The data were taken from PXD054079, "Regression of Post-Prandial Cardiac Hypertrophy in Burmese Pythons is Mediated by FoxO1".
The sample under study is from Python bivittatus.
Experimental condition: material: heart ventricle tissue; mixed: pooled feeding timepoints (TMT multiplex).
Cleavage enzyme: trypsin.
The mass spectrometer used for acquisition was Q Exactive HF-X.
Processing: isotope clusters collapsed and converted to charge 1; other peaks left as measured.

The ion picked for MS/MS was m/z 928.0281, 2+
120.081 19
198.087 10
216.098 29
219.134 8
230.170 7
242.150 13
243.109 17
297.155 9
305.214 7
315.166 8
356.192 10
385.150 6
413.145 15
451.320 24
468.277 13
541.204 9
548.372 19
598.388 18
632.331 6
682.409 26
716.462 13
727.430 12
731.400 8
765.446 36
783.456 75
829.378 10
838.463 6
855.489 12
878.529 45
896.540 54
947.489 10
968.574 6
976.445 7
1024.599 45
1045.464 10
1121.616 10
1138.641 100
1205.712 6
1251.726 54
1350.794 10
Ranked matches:
1. [TMTpro]-YTLTLQNIVNTASL	near certain
Elemental formula: C77[13C]7H140N18[15N]2O26
Calculated mass: 1854.0423 Da
Intensity explained: 72%
Bond coverage: 9 of 13
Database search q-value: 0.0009
From protein: Titin (TTN, A0A9F5I8Y1)
Specificity: one end was not made by the enzyme
Residues the ladder does not order: T2-L3, N10-A12, S13-L14
Marked peaks: 1138.641 b7, 783.456 b4, 896.540 b5, 1251.726 b8, 878.529 b5-H2O, 1024.599 b6, 765.446 b4-H2O, 216.098 int(NT), 682.409 b3, 243.109 int(QN), 468.277 b1, 242.150 int(LQ), 356.192 int(LQN), 198.087 int(NT-H2O), 1121.616 b7-NH3, 1350.794 b9, 297.155 int(VNT-H2O), 219.134 y2, 315.166 int(VNT), 305.214 intact tag